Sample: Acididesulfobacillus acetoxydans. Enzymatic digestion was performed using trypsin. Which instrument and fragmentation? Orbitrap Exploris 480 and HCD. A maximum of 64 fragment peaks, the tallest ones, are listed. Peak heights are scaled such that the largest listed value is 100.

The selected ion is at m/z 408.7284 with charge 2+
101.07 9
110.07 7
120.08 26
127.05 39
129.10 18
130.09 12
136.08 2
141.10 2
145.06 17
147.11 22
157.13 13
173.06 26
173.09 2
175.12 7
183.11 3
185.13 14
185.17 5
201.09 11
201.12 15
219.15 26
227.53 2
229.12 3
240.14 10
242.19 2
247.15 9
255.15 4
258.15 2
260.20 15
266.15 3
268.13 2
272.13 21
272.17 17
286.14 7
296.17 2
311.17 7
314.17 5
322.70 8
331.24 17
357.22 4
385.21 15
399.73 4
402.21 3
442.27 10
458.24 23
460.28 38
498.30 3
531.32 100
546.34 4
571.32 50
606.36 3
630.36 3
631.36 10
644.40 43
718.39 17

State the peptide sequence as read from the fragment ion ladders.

Precursor: m/z 408.7284; charge: 2+; neutral mass: 815.442 Da.

From a start of water plus a proton (19.018), the y ions read from the C-terminal end:
y1 147.11: +128.09 = K
y2 260.20: +113.09 = L/I
y3 331.24: +71.04 = A
y4 460.28: +129.04 = E
y5 531.32: +71.04 = A
y6 644.40: +113.08 = L/I
Whole peptide (MH+) minus the last y ion: 172.05 = a gap that fits D + G (order open)

b ladder as read from the N-terminus, with a proton (1.007) as the base:
b2 173.06: +172.05 = a gap that fits D + G (order open)
b3 286.14: +113.08 = L/I

That gives [gap 172.05]LAEALK; these steps do not settle the rest. Each L may be isoleucine.

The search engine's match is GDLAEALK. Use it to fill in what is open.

GD accounts for the 172.05 gap (calc. 172.048).
The whole peptide comes to 815.439 Da, against 815.442 measured.

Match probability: 99%
Fragment annotation: [(147.11, "y1+ +K"), (260.20, "y2+ +L"), (331.24, "y3+ +A"), (460.28, "y4+ +E"), (531.32, "y5+ +A"), (644.40, "y6+ +L"), (322.70, "y6++"), (173.06, "b2+ +GD"), (286.14, "b3+ +L"), (129.10, "y1-H2O+"), (130.09, "y1-NH3+"), (442.27, "y4-H2O+"), (268.13, "b3-H2O+"), (145.06, "a2+"), (258.15, "a3+"), (157.13, "internal LA-CO"), (173.09, "internal AE-CO"), (185.13, "internal LA"), (201.09, "internal AE"), (201.12, "internal DL-CO"), (229.12, "internal DL"), (272.13, "internal AEA"), (314.17, "internal LAE"), (385.21, "internal LAEA")]